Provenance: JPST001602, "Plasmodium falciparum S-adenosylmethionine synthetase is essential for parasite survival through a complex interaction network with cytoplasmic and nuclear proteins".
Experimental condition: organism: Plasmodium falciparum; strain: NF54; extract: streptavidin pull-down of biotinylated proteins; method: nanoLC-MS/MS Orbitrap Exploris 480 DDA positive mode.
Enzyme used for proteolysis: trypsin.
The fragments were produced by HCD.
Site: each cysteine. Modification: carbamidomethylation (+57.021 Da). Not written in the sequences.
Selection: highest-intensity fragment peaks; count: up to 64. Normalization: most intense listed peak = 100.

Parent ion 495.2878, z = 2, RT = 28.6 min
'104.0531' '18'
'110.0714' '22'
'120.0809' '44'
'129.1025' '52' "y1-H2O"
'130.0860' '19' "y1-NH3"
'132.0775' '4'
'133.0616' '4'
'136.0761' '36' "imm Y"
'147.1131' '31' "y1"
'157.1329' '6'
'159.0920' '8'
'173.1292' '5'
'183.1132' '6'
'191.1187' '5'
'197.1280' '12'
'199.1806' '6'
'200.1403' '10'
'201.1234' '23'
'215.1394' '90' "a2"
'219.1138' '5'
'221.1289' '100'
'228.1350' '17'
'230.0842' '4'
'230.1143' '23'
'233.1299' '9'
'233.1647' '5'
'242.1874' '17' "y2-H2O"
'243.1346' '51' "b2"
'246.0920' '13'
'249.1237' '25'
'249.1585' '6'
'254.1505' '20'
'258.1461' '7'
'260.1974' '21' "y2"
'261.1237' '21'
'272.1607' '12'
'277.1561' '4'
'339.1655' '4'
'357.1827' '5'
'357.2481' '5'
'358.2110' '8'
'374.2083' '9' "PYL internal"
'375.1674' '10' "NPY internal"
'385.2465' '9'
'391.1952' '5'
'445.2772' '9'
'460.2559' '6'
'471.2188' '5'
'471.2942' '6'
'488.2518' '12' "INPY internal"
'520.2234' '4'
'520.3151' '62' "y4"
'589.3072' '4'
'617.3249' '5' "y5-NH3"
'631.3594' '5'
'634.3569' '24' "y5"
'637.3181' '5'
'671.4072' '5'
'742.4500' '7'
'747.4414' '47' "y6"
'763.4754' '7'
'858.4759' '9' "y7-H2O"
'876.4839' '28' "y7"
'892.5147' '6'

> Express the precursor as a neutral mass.
988.561 Da, where the mass equals 2 times (m/z − 1.00728).

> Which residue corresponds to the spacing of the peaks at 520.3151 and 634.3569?
The residue mass of asparagine (N) is 114.0429, which matches the gap of 114.0418.

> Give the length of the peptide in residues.
A total of 8 residues.

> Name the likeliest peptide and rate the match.
LEINPYLK
How sure: 0.99

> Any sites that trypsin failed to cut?
None were missed.

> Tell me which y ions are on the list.
y1, y2, y4, y5, y6 and y7.